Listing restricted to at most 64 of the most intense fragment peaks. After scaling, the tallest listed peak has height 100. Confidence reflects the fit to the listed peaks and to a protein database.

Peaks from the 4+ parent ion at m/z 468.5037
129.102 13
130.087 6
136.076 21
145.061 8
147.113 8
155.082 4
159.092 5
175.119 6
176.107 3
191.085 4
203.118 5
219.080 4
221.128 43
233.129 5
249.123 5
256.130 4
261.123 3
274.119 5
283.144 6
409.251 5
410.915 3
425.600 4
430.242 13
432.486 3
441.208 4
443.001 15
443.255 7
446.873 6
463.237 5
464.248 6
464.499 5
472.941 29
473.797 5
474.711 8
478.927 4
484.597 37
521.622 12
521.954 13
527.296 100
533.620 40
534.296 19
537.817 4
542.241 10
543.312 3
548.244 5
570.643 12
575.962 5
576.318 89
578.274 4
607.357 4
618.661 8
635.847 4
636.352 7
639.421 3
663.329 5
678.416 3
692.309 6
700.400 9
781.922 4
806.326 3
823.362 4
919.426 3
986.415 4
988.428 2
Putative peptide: [Carbamyl]-TFYWREHLVRHRK
How sure: 98%
Molecular formula: C86H127N29O19; Monoisotopic mass: 1869.9863 Da; Precursor mass error: -0.3 ppm; Intensity explained: 46%; Cleavages seen: 6 of 12; Residues the ladder does not order: E6-R12
Annotation:
129.102 13 y(1)-H2O
130.087 6 y(1)-NH3
136.076 21 imm Y
145.061 8 b(1)
147.113 8 y(1)
155.082 4 n/a
159.092 5 imm W
175.119 6 n/a
176.107 3 n/a
191.085 4 n/a
203.118 5 n/a
219.080 4 n/a
221.128 43 n/a
233.129 5 n/a
249.123 5 n/a
256.130 4 n/a
261.123 3 n/a
274.119 5 b(2)-H2O
283.144 6 n/a
409.251 5 n/a
410.915 3 y(9)+++
425.600 4 n/a
430.242 13 n/a
432.486 3 n/a
441.208 4 n/a
443.001 15 n/a
443.255 7 n/a
446.873 6 n/a
463.237 5 n/a
464.248 6 precursor-NH3++++
464.499 5 precursor-NH3++++ isotope
472.941 29 y(10)+++
473.797 5 n/a
474.711 8 n/a
478.927 4 n/a
484.597 37 n/a
521.622 12 n/a
521.954 13 n/a
527.296 100 y(11)+++
533.620 40 n/a
534.296 19 n/a
537.817 4 y(8)++
542.241 10 n/a
543.312 3 n/a
548.244 5 n/a
570.643 12 n/a
575.962 5 n/a
576.318 89 y(12)+++
578.274 4 n/a
607.357 4 y(9)-NH3++
618.661 8 n/a
635.847 4 n/a
636.352 7 n/a
639.421 3 n/a
663.329 5 n/a
678.416 3 y(5)-NH3
692.309 6 n/a
700.400 9 y(10)-NH3++
781.922 4 y(11)-NH3++
806.326 3 n/a
823.362 4 n/a
919.426 3 n/a
986.415 4 n/a
988.428 2 n/a

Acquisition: The sample was prepared from Homo sapiens. Conditions of this sample: strain: U2OS; treatment: hydroxyurea; time: 2 h; extract: His10-SUMO-2 conjugate purification (denaturing). Enzymatic digestion was performed using trypsin. The method of fragmentation was HCD.